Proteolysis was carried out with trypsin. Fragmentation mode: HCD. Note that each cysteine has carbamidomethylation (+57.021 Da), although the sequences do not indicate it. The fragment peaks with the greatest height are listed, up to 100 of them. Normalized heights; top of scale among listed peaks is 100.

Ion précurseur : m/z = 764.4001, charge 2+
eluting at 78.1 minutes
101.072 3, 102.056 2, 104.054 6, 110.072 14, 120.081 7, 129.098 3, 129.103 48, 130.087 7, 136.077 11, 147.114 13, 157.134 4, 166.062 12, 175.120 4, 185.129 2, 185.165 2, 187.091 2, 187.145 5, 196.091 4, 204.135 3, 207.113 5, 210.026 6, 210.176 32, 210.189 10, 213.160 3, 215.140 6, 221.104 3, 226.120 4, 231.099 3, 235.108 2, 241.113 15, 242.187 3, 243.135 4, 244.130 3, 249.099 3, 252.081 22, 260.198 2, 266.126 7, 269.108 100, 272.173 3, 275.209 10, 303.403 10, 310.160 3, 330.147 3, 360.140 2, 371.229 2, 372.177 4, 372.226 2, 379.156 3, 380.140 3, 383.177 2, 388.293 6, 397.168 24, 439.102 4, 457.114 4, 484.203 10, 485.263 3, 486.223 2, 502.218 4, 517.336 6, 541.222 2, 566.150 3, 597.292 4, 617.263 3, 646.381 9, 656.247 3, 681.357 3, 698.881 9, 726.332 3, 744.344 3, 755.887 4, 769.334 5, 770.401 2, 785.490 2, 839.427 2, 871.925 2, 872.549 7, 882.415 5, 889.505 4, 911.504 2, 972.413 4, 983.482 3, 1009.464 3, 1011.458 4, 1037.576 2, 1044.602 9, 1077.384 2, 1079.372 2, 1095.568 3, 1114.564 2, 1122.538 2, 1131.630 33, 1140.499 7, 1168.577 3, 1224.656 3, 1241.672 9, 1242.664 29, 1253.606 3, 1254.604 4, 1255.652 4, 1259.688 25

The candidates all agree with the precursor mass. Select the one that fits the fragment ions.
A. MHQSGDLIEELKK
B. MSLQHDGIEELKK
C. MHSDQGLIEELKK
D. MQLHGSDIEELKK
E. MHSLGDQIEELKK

A. Number of matched b and y ions: 19 for A, 12 for B, 15 for C, 11 for D and 13 for E.

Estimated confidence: high
Fragment assignments:
ion	m/z
b2	269.108
y1-H2O	129.103
y10	1131.630
y11-NH3	1242.664
y11	1259.688
b3	397.168
a2	241.113
imm(H)	110.072
y1	147.114
y2	275.209
b4	484.203
y12²⁺	698.881
y5	646.381
y11-H2O	1241.672
y9	1044.602
b10	1140.499
y1-NH3	130.087
y7	872.549
int HQ	266.126
y3	388.293
int IE-CO	215.140
y4	517.336
imm(M)	104.054
b7	769.334
b8	882.415
int IEE	372.177
parent-NH3²⁺	755.887
b9	1011.458
int IE	243.135
b3-NH3	380.140
b3-H2O	379.156
int LIEE	485.263
b6	656.247
int LK	242.187
imm(Q)	101.072
imm(E)	102.056
y6-H2O²⁺	371.229
b5	541.222